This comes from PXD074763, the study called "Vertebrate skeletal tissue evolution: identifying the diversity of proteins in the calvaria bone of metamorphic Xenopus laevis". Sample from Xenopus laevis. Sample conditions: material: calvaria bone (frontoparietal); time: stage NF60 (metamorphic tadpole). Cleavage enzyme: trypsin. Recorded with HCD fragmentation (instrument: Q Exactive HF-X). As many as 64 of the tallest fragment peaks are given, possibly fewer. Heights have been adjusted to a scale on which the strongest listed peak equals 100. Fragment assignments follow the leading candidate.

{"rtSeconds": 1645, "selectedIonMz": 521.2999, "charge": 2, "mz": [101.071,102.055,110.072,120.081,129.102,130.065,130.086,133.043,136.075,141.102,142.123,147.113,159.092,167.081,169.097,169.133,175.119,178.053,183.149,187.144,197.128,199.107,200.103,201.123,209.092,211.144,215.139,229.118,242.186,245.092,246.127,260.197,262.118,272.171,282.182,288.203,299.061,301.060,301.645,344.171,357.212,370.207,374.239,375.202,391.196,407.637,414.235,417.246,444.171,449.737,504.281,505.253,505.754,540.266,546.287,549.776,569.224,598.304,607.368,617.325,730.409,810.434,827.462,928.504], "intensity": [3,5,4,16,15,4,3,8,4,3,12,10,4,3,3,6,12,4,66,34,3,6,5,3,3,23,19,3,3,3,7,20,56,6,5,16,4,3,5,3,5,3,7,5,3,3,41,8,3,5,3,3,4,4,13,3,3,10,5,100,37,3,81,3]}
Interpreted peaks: y1 175.119, y2 288.203, y3 417.246, y4 546.287, y5 617.325, y6 730.409, y7 827.462, y7^2+ 414.235, y8 928.504, b2 215.139, y7-NH3 810.434, b2-H2O 197.128, a2 187.144, int. PI-CO 183.149, int. TP 199.107, int. PI 211.144, int. PIA 282.182, int. PIAEE 540.266, imm. E 102.055
Suggested sequence: ITPIAEEIR (0.99)
Formula: C46H80N12O15; Precursor error: -1.3 ppm; Protein's organism: Xenopus laevis; Order not shown by the fragments: none